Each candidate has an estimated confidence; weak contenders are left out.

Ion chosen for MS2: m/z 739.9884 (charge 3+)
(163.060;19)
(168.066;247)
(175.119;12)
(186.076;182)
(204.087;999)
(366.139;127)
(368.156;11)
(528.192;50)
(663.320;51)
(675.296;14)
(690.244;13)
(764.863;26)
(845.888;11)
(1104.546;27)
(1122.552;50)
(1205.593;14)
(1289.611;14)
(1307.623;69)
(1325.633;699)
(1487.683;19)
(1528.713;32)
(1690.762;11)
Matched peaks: none made
Top hit: not identified
Precursor neutral mass: 2216.943 Da

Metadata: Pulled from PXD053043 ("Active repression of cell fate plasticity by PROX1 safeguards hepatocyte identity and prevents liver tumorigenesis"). Derived from Mus musculus. Sample conditions: strain: C57BL/6N; extract: nuclear lysate immunoprecipitation. The sample was digested using trypsin. Precursors were fragmented using HCD; instrument: Orbitrap Exploris 480.